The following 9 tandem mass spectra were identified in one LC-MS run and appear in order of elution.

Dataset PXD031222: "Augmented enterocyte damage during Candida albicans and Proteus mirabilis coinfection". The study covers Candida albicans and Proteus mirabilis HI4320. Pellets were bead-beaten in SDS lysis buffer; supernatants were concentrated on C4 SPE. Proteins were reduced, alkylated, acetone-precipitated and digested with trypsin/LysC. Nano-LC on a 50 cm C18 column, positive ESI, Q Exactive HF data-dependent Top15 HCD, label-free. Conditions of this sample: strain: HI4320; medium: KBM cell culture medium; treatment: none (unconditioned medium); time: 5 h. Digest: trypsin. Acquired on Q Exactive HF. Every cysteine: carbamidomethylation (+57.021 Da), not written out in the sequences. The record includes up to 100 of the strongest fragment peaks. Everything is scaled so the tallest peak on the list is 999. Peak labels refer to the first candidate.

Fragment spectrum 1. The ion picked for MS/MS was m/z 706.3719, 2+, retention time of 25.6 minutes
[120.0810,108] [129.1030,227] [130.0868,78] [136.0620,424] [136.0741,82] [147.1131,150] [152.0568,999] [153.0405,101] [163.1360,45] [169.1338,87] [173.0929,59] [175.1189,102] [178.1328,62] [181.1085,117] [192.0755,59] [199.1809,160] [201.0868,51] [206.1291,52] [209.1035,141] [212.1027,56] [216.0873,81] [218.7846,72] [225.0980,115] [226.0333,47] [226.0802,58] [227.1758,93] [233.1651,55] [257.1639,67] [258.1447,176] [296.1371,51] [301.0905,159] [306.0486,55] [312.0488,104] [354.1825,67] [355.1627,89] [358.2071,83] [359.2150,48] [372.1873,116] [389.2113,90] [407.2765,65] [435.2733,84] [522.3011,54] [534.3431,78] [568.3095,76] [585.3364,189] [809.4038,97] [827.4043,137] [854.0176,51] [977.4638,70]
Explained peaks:
* 129.1030 = y1-H2O
* 130.0868 = y1-NH3
* 147.1131 = y1
* 199.1809 = a2
* 227.1758 = b2
* 258.1447 = y2-NH3
* 296.1371 = int AHS
* 372.1873 = y3-NH3
* 389.2113 = y3
* 407.2765 = a4
* 435.2733 = b4
* 522.3011 = b5
* 568.3095 = y5-NH3
* 585.3364 = y5
* 809.4038 = b8-H2O
* 827.4043 = b8
* 977.4638 = y9
Ranked matches: {"LLAHSSMSPVNQK": "firm"}

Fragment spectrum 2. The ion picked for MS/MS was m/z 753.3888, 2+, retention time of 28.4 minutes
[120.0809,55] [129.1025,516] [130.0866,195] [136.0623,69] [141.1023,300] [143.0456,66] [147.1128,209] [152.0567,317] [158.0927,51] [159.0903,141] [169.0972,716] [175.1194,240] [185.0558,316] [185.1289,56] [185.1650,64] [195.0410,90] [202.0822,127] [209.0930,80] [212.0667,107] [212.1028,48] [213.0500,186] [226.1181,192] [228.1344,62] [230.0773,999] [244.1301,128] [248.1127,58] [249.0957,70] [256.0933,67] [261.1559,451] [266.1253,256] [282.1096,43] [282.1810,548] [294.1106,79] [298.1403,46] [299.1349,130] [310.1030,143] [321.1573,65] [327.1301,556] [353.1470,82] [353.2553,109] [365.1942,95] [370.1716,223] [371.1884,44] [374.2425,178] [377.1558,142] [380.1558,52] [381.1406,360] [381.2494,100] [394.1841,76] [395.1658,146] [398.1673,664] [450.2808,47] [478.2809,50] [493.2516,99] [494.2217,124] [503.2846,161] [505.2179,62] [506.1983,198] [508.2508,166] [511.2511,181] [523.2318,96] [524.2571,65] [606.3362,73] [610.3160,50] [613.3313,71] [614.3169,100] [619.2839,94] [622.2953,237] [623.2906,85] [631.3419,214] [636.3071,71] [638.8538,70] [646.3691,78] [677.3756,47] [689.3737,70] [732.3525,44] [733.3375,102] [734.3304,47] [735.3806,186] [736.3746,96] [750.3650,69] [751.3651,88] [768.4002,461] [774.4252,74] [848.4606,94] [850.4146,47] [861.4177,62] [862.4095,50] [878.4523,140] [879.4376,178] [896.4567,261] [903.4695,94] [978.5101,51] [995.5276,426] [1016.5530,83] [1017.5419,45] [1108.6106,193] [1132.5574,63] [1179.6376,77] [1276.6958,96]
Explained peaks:
* 129.1025 = y1-H2O
* 130.0866 = y1-NH3
* 141.1023 = int PA-CO
* 147.1128 = y1
* 169.0972 = int PA
* 185.1289 = int AL
* 202.0822 = a2
* 212.0667 = b2-H2O
* 212.1028 = int NP
* 213.0500 = b2-NH3
* 228.1344 = int VQ
* 230.0773 = b2
* 244.1301 = y2-NH3
* 261.1559 = y2
* 266.1253 = int QH
* 282.1810 = int PAL
* 299.1349 = a3
* 310.1030 = b3-NH3
* 327.1301 = b3
* 365.1942 = int VQH
* 370.1716 = a4
* 374.2425 = y3
* 377.1558 = int HQE-H2O
* 380.1558 = b4-H2O
* 381.1406 = b4-NH3
* 381.2494 = int PALV
* 394.1841 = int QHQ
* 395.1658 = int HQE
* 398.1673 = b4
* 478.2809 = int LVQH
* 493.2516 = b9-H2O++
* 494.2217 = b5-NH3
* 503.2846 = y4
* 508.2508 = int HQEL
* 511.2511 = b5
* 610.3160 = b6
* 613.3313 = y5-H2O
* 614.3169 = y5-NH3
* 631.3419 = y5
* 638.8538 = y11++
* 646.3691 = int PALVQH
* 768.4002 = y6
* 878.4523 = y7-H2O
* 879.4376 = y7-NH3
* 896.4567 = y7
* 978.5101 = y8-NH3
* 995.5276 = y8
* 1108.6106 = y9
* 1276.6958 = y11
Ranked matches: {"DNPALVQHQELNK": "firm"}

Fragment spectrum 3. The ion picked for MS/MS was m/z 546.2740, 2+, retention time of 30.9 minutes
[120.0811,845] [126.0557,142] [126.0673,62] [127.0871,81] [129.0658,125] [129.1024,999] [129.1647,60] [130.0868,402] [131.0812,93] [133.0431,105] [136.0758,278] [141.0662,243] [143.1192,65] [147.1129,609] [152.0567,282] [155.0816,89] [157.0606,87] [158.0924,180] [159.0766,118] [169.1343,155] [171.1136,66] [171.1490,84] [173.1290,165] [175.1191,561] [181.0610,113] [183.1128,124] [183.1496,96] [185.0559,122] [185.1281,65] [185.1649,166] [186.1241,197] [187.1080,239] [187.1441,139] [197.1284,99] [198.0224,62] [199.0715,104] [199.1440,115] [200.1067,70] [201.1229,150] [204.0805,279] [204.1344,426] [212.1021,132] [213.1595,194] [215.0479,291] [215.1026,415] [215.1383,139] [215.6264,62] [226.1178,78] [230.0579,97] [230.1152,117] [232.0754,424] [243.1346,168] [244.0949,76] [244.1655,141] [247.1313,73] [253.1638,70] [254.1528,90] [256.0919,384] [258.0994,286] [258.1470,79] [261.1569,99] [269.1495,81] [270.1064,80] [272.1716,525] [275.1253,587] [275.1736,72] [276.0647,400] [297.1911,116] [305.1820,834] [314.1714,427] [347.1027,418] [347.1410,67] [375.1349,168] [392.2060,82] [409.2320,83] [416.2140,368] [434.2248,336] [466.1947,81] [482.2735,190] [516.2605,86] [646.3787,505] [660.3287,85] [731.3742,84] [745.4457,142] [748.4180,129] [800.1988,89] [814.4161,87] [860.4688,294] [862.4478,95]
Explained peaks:
* 129.1024 = y1-H2O
* 130.0868 = y1-NH3
* 133.0431 = immonium C(cam)
* 147.1129 = y1
* 186.1241 = y2-H2O
* 187.1080 = y2-NH3
* 204.0805 = a2
* 204.1344 = y2
* 232.0754 = b2
* 305.1820 = y3
* 314.1714 = int DVV
* 347.1027 = b3
* 375.1349 = int CDV
* 416.2140 = y4-H2O
* 434.2248 = y4
* 646.3787 = y6
* 745.4457 = y7
* 860.4688 = y8
Ranked matches: {"ACDVVLETGK": "firm"}

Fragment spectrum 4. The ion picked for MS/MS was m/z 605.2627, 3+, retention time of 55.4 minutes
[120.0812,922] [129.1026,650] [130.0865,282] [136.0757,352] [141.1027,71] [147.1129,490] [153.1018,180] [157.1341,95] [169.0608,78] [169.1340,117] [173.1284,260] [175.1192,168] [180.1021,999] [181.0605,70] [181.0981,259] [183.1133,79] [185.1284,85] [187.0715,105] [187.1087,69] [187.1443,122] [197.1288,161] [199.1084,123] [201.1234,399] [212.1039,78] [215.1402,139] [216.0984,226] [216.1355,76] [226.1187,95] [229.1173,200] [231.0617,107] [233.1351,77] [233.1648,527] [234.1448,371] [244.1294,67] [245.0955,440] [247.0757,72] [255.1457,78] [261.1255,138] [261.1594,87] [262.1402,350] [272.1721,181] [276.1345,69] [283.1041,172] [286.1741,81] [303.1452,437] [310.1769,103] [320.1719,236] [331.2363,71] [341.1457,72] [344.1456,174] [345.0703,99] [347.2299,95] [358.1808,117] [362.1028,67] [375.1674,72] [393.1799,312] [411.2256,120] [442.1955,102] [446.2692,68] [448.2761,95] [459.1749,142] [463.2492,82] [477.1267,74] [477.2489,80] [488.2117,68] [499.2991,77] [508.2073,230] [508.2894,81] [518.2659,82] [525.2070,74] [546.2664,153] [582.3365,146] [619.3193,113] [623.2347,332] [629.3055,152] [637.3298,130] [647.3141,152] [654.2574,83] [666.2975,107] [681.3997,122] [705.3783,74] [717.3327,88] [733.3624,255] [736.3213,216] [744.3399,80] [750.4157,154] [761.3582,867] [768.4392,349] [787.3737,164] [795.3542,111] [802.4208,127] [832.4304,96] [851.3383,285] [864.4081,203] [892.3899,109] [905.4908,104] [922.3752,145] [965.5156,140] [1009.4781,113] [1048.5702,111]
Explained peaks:
* 129.1026 = y1-H2O
* 130.0865 = y1-NH3
* 136.0757 = immonium Y
* 147.1129 = y1
* 244.1294 = y2-H2O
* 262.1402 = y2
* 303.1452 = b2-NH3
* 320.1719 = b2
* 344.1456 = int DLD
* 362.1028 = int DDM
* 375.1674 = y3-H2O
* 393.1799 = y3
* 442.1955 = int PETN
* 459.1749 = int DLDD
* 477.1267 = int DDMD
* 508.2073 = y4
* 546.2664 = b4
* 619.3193 = a5
* 623.2347 = y5
* 629.3055 = b5-H2O
* 647.3141 = b5
* 733.3624 = a6
* 736.3213 = y6
* 761.3582 = b6
* 851.3383 = y7
* 864.4081 = a7
* 892.3899 = b7
* 922.3752 = y8
Ranked matches: {"YRPETNMADLDDMDK": "firm"}

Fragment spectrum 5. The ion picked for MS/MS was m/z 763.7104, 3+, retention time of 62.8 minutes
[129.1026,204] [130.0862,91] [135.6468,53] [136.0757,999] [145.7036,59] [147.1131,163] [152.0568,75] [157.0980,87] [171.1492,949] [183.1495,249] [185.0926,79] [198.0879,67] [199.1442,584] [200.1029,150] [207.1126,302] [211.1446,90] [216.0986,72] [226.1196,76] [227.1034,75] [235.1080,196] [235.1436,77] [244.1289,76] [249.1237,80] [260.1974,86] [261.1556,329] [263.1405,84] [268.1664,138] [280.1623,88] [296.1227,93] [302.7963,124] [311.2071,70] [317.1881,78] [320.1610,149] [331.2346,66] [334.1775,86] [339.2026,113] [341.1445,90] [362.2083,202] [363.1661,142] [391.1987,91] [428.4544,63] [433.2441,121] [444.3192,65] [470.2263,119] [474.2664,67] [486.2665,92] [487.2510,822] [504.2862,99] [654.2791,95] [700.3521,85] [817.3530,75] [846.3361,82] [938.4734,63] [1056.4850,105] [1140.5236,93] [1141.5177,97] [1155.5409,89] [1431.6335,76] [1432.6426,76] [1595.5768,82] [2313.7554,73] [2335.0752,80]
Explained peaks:
* 129.1026 = y1-H2O
* 130.0862 = y1-NH3
* 136.0757 = immonium Y
* 147.1131 = y1
* 157.0980 = int SP-CO
* 171.1492 = a2
* 183.1495 = int PL-CO
* 185.0926 = int SP
* 198.0879 = int QS-H2O
* 199.1442 = b2
* 200.1029 = int AQ
* 207.1126 = int YA-CO
* 211.1446 = int PL
* 216.0986 = int QS
* 227.1034 = int PE
* 235.1080 = int YA
* 235.1436 = int VY-CO
* 244.1289 = y4++
* 261.1556 = y2
* 263.1405 = int VY
* 268.1664 = int PLG
* 334.1775 = int VYA
* 339.2026 = int PLGA
* 341.1445 = int PEN
* 362.2083 = b3
* 363.1661 = int YAQ
* 433.2441 = b4
* 470.2263 = y4-NH3
* 487.2510 = y4
* 700.3521 = y6
* 938.4734 = y8
* 1140.5236 = y10
* 1141.5177 = y10 isotope
* 1431.6335 = y13
* 1432.6426 = y13 isotope
Ranked matches: {"VVYAQSPLGAYSDTHNVPENK": "firm"}

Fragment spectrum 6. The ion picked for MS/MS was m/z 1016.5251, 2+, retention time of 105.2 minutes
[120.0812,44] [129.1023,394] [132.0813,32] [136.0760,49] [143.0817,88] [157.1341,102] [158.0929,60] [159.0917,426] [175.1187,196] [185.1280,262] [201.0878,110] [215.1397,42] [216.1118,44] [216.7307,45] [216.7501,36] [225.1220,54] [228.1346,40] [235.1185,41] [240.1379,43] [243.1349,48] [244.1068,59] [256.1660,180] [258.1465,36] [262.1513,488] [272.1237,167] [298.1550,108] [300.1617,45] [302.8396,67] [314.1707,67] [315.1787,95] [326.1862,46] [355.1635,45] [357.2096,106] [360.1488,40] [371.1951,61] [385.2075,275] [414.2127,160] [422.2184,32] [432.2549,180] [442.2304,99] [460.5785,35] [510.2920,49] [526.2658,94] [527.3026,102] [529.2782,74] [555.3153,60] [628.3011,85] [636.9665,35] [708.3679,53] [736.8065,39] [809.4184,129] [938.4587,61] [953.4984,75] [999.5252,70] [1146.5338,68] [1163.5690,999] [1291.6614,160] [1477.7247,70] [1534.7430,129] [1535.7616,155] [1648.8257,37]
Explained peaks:
* 120.0812 = immonium F
* 143.0817 = int AA
* 157.1341 = a2
* 158.0929 = y1-NH3
* 159.0917 = immonium W
* 175.1187 = y1
* 185.1280 = b2
* 201.0878 = int AE
* 215.1397 = int EL-CO
* 216.1118 = int GW-CO
* 225.1220 = int EL-H2O
* 243.1349 = int EL
* 244.1068 = int GW
* 256.1660 = b3
* 258.1465 = int SGI
* 272.1237 = int AAE
* 314.1707 = int AEL
* 315.1787 = int WK
* 355.1635 = int PQE
* 357.2096 = a4
* 371.1951 = int AELG
* 385.2075 = b4
* 432.2549 = y4
* 555.3153 = b6
* 708.3679 = y6
* 809.4184 = y7
* 938.4587 = y8
* 1146.5338 = y10-NH3
* 1163.5690 = y10
* 1291.6614 = y11
* 1477.7247 = y12
* 1534.7430 = y13
Ranked matches: {"IAAELGWKPQETFESGIR": "firm"}

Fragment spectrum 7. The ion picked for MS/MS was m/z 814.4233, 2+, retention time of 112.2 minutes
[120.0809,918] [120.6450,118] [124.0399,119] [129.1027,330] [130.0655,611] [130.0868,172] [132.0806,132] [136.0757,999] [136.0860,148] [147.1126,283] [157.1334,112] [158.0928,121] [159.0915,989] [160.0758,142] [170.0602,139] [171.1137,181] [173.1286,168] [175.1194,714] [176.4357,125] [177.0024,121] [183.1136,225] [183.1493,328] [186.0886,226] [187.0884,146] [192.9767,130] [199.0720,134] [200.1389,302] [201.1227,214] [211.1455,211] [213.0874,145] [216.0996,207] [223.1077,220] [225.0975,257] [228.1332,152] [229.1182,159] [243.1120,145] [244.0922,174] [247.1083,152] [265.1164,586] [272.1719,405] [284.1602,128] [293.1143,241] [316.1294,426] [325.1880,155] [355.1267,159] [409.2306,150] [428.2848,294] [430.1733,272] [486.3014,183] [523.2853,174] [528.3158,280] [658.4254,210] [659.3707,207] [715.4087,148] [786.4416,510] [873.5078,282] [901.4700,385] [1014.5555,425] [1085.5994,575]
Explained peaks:
* 158.0928 = y1-NH3
* 159.0915 = immonium W
* 175.1194 = y1
* 316.1294 = b2
* 430.1733 = b3
* 486.3014 = y4
* 715.4087 = y6
* 786.4416 = y7
* 901.4700 = y8
* 1014.5555 = y9
* 1085.5994 = y10
Ranked matches: {"WENIALDAQTPLTR": "firm"}

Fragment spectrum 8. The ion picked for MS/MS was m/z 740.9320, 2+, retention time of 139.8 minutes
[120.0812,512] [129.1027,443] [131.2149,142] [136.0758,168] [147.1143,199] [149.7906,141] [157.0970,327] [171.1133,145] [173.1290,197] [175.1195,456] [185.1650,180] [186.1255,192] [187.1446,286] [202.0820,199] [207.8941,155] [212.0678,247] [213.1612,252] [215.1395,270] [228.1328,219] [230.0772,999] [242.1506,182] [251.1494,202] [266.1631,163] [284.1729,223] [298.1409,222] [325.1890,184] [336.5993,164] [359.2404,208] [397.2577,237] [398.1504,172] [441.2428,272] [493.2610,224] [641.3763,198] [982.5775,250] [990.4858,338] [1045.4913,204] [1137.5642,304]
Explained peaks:
* 129.1027 = a2
* 147.1143 = y1
* 157.0970 = b2
* 266.1631 = y2-H2O
* 284.1729 = y2
* 397.2577 = y3
* 641.3763 = y5
* 982.5775 = y8
Ranked matches: {"VGTQLIEVLMLHK": "firm"}

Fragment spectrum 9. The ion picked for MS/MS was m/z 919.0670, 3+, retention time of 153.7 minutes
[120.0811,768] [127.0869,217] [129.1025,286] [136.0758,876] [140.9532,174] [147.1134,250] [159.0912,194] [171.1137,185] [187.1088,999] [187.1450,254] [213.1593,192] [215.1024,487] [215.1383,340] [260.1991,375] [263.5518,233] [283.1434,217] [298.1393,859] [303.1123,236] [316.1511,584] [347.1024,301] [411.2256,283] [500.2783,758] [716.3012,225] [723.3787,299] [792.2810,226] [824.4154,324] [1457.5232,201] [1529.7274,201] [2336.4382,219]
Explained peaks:
* 120.0811 = immonium F
* 129.1025 = y1-H2O
* 136.0758 = immonium Y
* 147.1134 = y1
* 187.1088 = a2
* 187.1450 = int TL-CO
* 215.1024 = b2
* 215.1383 = int TL
* 260.1991 = y2
* 298.1393 = b3-H2O
* 303.1123 = int CAA
* 316.1511 = b3
* 347.1024 = int DCA
* 411.2256 = b4-H2O
* 500.2783 = b5
* 723.3787 = y6
* 824.4154 = y7
Ranked matches: {"DVTLAMDCAASEFYNNETGNYELK": "good"}